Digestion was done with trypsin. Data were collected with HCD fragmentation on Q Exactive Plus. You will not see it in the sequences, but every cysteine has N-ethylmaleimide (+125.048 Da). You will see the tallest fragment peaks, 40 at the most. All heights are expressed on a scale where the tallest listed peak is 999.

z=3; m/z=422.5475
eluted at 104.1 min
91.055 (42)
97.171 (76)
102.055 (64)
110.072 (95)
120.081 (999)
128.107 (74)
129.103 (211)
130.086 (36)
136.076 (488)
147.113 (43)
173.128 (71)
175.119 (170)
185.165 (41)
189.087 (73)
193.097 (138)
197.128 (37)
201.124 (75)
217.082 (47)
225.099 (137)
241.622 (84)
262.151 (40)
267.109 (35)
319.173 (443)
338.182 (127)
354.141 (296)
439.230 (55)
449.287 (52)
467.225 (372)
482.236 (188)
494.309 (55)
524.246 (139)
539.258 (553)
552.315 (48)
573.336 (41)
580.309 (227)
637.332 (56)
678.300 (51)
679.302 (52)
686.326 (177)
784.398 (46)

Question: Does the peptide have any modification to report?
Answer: No, there is none to report.

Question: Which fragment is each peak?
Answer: y1+ 175.119, y2+ 262.151, y3+ 319.173, y4+ 482.236, y4++ 241.622, y5+ 539.258, y6+ 686.326, b2+ 225.099, b3+ 354.141, b4+ 467.225, b5+ 580.309, b7+ 784.398, a4+ 439.230, a5+ 552.315, HE internal 267.109, immonium E 102.055, immonium H 110.072, immonium F 120.081, immonium Y 136.076

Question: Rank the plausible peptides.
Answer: SHEILFGYGSR
P(correct): 0.99

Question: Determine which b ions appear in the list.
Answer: b2, b3, b4, b5 and b7.